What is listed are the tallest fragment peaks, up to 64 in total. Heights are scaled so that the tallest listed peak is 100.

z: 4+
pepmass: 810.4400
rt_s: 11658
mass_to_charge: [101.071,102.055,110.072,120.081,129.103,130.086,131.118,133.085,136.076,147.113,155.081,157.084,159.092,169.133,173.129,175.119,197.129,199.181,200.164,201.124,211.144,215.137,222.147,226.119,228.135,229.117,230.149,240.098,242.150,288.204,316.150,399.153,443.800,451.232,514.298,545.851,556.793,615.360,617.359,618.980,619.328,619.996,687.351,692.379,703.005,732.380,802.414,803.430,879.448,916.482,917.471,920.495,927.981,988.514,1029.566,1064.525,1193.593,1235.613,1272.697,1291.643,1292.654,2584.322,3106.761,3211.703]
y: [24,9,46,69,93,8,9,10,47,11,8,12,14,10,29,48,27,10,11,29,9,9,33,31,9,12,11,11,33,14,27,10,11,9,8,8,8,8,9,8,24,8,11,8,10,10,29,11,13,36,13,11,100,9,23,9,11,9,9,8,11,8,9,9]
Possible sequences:
1. TKPQSFQVILQLPPQQLGAVFDKC[+57.0215]PELR selected as M+1 (65%)
2. TKPQSFQVILQ[+0.9840]LPPQQLGAVFDKC[+57.0215]PELR (25%)
Fragment ions (first sequence):
ion	m/z
imm. Q	101.071
imm. E	102.055
imm. F	120.081
y(1)+	175.119
b(4)++	228.135
b(2)+	230.149
internal LGA	242.150
y(2)+	288.204
internal PPQQ	451.232
y(4)+	514.298
y(16)+++	618.980
y(6)+	802.414
y(15)++	879.448
b(8)+	916.482
y(16)++	927.981
b(9)+	1029.566
y(8)+	1064.525
y(11)+	1291.643
y(11)+ 13C	1292.654

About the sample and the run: Origin (species): Homo sapiens. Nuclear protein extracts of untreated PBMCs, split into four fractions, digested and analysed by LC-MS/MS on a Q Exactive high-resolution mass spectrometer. Recorded for this sample: material: peripheral blood mononuclear cells; treatment: untreated control; extract: nuclear proteins; method: Q Exactive LC-MS/MS. Digestion protease: trypsin. Fragmentation type: HCD.